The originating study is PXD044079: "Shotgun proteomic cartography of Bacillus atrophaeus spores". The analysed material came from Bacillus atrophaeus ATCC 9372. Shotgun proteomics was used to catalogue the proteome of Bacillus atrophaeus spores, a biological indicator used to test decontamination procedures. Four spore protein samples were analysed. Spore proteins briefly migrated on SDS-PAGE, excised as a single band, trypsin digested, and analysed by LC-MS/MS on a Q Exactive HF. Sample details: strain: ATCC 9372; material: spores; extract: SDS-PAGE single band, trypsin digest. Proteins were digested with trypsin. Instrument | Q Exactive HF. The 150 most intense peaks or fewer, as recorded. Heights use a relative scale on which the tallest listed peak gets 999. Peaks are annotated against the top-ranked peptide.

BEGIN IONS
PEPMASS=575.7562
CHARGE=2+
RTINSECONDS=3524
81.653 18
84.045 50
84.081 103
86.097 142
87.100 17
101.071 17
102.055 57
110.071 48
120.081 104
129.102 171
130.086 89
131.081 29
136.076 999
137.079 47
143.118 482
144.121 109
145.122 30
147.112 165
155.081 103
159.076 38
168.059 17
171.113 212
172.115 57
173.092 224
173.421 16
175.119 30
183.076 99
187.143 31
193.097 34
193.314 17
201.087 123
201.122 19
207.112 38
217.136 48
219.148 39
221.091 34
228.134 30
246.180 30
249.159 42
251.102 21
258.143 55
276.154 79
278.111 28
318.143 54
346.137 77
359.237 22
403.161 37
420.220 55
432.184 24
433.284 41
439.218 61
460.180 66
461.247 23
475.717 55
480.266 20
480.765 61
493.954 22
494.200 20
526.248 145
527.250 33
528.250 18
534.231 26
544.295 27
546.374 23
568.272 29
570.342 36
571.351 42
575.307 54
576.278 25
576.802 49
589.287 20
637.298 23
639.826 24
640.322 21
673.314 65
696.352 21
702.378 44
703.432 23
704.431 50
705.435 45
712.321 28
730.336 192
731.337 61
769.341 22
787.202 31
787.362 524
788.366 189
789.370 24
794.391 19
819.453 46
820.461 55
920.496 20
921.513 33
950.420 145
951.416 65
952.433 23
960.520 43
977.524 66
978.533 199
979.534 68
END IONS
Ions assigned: 147.112: y1, 276.154: y2, 439.218: y3, 526.248: y4, 673.314: y5, 730.336: y6, 787.362: y7, 950.420: y8, 475.717: y8^2, 201.087: b2, 129.102: y1-18, 130.086: y1-17, 258.143: y2-18, 712.321: y6-18, 769.341: y7-18, 183.076: b2-18, 346.137: b3-18, 403.161: b4-18, 460.180: b5-18, 102.055: a1, 173.092: a2, 193.097: int(YG-28), 221.091: int(YG), 251.102: int(SY), 278.111: int(YGG), 84.045: immonium E-18, 84.081: immonium K-17, 120.081: immonium F, 136.076: immonium Y, 137.079: immonium Y isotope, 527.250: y4 isotope, 528.250: y4 2nd isotope, 731.337: y6 isotope, 788.366: y7 isotope, 789.370: y7 2nd isotope, 951.416: y8 isotope
Interpretation: EAYGGFSYEK [99%]
Mods: none
Share of listed intensity explained: 57%
Cleavages seen: 8 of 9
Species: Bacillus atrophaeus
Measured neutral mass: 1149.498 Da
Order not shown by the fragments: E1-A2